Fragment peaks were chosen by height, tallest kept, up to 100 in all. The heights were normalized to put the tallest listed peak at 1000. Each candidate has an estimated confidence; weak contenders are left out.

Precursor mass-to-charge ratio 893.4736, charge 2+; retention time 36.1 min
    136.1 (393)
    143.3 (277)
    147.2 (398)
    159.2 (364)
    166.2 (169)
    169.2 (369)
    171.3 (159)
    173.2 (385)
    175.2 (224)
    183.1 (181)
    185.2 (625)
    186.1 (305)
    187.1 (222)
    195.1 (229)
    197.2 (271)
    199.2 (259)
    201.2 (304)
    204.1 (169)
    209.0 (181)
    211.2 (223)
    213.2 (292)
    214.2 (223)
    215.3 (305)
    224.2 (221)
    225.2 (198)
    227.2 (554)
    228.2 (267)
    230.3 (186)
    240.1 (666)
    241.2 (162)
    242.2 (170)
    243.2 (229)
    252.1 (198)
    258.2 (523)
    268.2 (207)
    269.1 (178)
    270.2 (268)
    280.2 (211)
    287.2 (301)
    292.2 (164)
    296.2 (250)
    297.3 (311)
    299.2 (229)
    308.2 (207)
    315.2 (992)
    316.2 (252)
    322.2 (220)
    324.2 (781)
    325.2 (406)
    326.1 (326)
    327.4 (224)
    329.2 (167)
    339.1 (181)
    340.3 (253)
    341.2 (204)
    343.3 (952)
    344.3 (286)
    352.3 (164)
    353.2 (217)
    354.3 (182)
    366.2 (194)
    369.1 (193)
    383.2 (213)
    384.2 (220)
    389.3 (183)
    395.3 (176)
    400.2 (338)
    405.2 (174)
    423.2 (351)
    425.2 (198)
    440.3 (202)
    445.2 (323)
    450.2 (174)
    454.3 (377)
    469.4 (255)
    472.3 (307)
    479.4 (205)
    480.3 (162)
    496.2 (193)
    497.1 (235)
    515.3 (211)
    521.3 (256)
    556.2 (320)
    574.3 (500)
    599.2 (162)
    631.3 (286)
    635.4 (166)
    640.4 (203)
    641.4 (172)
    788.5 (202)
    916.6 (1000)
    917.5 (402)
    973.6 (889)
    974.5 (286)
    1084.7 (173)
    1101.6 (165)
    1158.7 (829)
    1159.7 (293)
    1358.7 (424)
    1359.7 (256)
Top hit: GSIGISLGQGPPSYEPVK
Match confidence: secure
Modifications: none | Precursor mass error: +1.0 ppm | Matched intensity: 33% | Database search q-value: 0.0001 | Protein match: Eukaryotic translation initiation factor 2A (552764, A0A7M7RBB8) | Residues: 12-29
Fragment matches: 136.1 imm. Y; 147.2 y1; 230.3 a3; 240.1 b3-H2O; 258.2 b3; 297.3 b4-H2O; 315.2 b4; 343.3 y3; 472.3 y4; 515.3 b6; 635.4 y5; 916.6 y8; 917.5 y8 isotope; 973.6 y9; 974.5 y9 isotope; 1084.7 y10-NH3; 1101.6 y10; 1158.7 y11; 1159.7 y11 isotope; 1358.7 y13; 1359.7 y13 isotope

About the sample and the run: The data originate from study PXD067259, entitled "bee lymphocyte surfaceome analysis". The biological source of the sample is Apis mellifera. Sample details: material: hemocytes; extract: cell-surface tryptic shaving peptides. Protease: trypsin. Setup: Orbitrap Exploris 240, HCD. MS2 resolution: low (0.5 m/z tolerance).